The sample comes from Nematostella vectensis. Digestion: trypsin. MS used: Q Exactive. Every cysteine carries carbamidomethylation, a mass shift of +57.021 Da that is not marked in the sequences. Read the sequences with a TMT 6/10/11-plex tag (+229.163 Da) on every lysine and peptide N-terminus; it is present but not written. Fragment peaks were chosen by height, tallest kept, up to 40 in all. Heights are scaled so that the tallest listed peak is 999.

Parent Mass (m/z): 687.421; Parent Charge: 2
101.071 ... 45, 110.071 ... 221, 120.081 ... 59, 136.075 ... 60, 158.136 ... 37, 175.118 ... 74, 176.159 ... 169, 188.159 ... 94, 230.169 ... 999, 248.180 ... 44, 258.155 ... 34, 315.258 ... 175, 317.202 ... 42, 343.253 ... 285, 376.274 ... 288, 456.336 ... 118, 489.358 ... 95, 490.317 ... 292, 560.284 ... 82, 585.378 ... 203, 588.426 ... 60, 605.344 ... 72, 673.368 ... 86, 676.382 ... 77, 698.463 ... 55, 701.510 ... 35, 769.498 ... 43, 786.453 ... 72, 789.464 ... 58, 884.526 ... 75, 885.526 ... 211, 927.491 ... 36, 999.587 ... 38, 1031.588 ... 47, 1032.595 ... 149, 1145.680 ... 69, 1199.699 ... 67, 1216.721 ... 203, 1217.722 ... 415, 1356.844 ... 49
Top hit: ILELADNK
Reliability: confident
Alternatives: -
Modified residues: only the fixed ones; Formula: C56[13C]8H110N12[15N]2O18; Calculated mass: 1372.8332 Da; Backbone bonds with an ion: 7 of 7; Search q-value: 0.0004; Order not shown by the fragments: none
Fragment matches: 376.274 y1, 490.317 y2, 605.344 y3, 676.382 y4, 789.464 y5, 1031.588 y7, 343.253 b1, 456.336 b2, 585.378 b3, 698.463 b4, 769.498 b5, 884.526 b6, 315.258 a1, 230.169 whole tag